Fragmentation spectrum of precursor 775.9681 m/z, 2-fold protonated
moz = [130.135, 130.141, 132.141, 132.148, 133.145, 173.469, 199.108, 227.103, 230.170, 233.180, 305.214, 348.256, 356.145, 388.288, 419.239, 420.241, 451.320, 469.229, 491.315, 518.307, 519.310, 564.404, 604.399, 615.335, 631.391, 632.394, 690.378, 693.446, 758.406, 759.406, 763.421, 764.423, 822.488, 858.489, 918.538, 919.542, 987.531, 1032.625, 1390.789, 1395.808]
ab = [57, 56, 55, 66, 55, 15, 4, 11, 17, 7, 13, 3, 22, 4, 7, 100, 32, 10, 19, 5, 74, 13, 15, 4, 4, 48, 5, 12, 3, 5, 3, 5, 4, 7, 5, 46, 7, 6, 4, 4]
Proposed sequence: [+304.2054]-DVLPEELK[+304.2054] - 99%
Theoretical neutral mass: 1549.9177 Da
Backbone bonds with an ion: 7 of 7
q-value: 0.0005
Protein match: Threonine synthase (THR4, P16120)
Location: 474-481
Organism: Saccharomyces cerevisiae
Residues the ladder does not order: none
What each peak is: 199.108 PE-CO internal | 227.103 PE internal | 305.214 tag ion | 356.145 PEE internal | 420.241 b1 | 451.320 y1 | 469.229 LPEE internal | 491.315 a2 | 519.310 b2 | 564.404 y2 | 604.399 a3 | 632.394 b3 | 693.446 y3 | 822.488 y4 | 858.489 b5 | 919.542 y5 | 987.531 b6 | 1032.625 y6

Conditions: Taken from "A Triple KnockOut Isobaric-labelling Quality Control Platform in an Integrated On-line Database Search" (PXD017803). The sample was sourced from Saccharomyces cerevisiae. The digestion used trypsin. Ions fragmented via HCD.